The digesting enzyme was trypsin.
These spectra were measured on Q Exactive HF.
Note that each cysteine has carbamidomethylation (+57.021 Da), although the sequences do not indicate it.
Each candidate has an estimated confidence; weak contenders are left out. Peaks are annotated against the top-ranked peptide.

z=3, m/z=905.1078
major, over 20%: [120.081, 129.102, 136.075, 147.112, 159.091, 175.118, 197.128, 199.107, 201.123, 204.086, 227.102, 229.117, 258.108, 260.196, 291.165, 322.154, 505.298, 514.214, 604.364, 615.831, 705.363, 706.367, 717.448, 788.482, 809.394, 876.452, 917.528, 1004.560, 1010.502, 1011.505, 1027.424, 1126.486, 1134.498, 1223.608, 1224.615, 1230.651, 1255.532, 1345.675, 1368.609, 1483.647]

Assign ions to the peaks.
{"129.102": "y1-H2O", "136.075": "immonium Y", "147.112": "y1", "159.091": "immonium W", "199.107": "int(PE-CO)", "201.123": "int(VT)", "227.102": "int(PE)", "229.117": "int(VE)", "291.165": "y3", "322.154": "a2", "505.298": "y5", "514.214": "b7++", "604.364": "y6", "615.831": "y12++", "717.448": "y7", "788.482": "y8", "917.528": "y9", "1004.560": "y10", "1027.424": "b7", "1126.486": "b8", "1230.651": "y12", "1255.532": "b9", "1345.675": "y13", "1368.609": "b10", "1483.647": "b11"}

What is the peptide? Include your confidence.
1. WYQDRYDVEIDPESEAIVTIGSK (high)
Likely also present: AEGVEVNVGTFPFAASGR [z=2] - y1 175.118, b3 258.108, y7 705.363, y10 1010.502, y12 1223.608